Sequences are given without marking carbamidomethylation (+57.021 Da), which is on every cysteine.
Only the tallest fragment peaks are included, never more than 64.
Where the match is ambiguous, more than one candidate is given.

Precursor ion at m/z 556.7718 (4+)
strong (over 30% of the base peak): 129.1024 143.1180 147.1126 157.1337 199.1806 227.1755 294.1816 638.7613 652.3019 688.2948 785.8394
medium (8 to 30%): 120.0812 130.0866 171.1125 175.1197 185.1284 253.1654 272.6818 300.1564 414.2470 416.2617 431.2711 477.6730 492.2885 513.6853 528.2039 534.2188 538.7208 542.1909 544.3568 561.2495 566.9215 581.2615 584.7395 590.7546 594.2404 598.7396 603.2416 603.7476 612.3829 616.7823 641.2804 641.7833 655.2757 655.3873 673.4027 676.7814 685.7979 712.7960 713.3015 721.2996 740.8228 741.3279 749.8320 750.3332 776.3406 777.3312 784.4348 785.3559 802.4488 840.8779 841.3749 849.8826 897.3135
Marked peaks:
147.1126 → y1+ +K
431.2711 → y3+ +RQ
544.3568 → y4+ +I
272.6818 → y4++
673.4027 → y5+ +E
802.4488 → y6+ +E
849.8826 → y13++
566.9215 → y13+++
227.1755 → b2+ +LL
129.1024 → y1-H2O+
130.0866 → y1-NH3+
414.2470 → y3-NH3+
655.3873 → y5-H2O+
784.4348 → y6-H2O+
840.8779 → y13-H2O++
841.3749 → y13-NH3++
199.1806 → a2+
300.1564 → int. ALD
Call: LLALDPMMEQEIEEIRQK, carrying a calcium ion in place of two protons (+37.947 Da) at an undetermined site
Conf.: tentative, 40%
Precursor neutral mass: 2223.058 Da

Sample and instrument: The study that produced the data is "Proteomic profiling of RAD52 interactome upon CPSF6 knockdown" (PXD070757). Material from Homo sapiens was analysed. The study maps proteins that co-purify with FLAG-tagged RAD52 in HEK293T cells and asks how the interactome changes when CPSF6 is depleted by shRNA. RAD52-FLAG pulldowns from CPSF6-knockdown and control-shRNA cells are compared, with an empty-vector FLAG pulldown as background control. Recorded for this sample: strain: HEK293T; material: cells; genotype: control shRNA; extract: anti-FLAG immunoprecipitation. The protease used was trypsin. The peptide ions were fragmented by HCD; the mass spectrometer was Q Exactive.